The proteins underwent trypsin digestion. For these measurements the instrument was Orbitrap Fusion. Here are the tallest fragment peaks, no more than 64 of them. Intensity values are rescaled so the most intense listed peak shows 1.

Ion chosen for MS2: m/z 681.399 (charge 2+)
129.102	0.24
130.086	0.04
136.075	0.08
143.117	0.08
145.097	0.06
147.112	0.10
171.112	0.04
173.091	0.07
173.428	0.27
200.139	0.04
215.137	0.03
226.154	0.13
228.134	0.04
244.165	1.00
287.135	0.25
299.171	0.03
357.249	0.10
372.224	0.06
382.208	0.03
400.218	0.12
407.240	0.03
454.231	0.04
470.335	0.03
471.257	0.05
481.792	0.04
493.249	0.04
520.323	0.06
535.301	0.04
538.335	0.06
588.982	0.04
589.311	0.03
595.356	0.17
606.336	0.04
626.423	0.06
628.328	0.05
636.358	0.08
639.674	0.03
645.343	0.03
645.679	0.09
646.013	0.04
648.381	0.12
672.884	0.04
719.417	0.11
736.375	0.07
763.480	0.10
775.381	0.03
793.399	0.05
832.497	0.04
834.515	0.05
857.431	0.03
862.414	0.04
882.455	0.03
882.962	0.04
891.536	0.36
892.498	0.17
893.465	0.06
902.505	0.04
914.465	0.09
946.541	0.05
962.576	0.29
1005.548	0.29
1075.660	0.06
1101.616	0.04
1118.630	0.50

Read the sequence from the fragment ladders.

The neutral mass is 1360.783 Da for the 2+ precursor at m/z 681.399.

y series (read from the C-terminus; start 19.018, water plus a proton):
y1 147.112: +128.094 = K
y2 244.165: +97.053 = P
y3 357.249: +113.084 = L/I
y4 470.335: +113.086 = L/I
y? 626.423: +156.088 = tentatively R, or G + V, order unknown
y? 763.480: +137.057 = H
y? 834.515: +71.035 = A
y? 891.536: +57.021 = G
y? 962.576: +71.040 = A
y? 1075.660: +113.084 = L/I
Step from the final y ion to the whole peptide (MH+): 286.13 = a stretch that the mass alone does not identify

From a start of one proton (1.007), the b ions read from the N-terminal end:
b2 173.091: +172.084 = tentatively A + T, order unknown
b3 287.135: +114.044 = N
b4 400.218: +113.083 = L/I
b5 471.257: +71.039 = A
b? 736.375: +265.118 = tentatively H + Q, order unknown
b? 793.399: +57.024 = G
b? 1005.548: +212.149 = tentatively L/I + V, order unknown
b? 1118.630: +113.082 = L/I
MH+ - H2O - last b ion: 225.15 = tentatively K + P, order unknown

Given the precursor mass, the b ion at 793.399 and the y ion at 470.335 break bonds that are 99.06 apart: V

From these steps alone: {172.084}NLAGAHGVLLPK. L = Leu or Ile.

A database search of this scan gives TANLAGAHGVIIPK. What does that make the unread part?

The gap of 172.084 is TA, calculated 172.085.
Whole peptide: calculated 1360.783 Da, measured 1360.783.

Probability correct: 0.99
Peaks accounted for: 129.102: y1-H2O, 130.086: y1-NH3, 145.097: a2, 147.112: y1, 173.091: b2, 200.139: int NL-CO, 226.154: y2-H2O, 228.134: int NL, 244.165: y2, 287.135: b3, 299.171: int ANL, 357.249: y3, 372.224: a4, 382.208: b4-H2O, 400.218: b4, 407.240: int HGVI, 454.231: b5-NH3, 470.335: y4, 471.257: b5, 481.792: y10++, 538.335: y11++, 595.356: y12++, 626.423: y6, 672.884: parent-NH3++, 736.375: b8, 763.480: y7, 775.381: b9-H2O, 793.399: b9, 834.515: y8, 891.536: y9, 962.576: y10, 1005.548: b11, 1075.660: y11, 1118.630: b12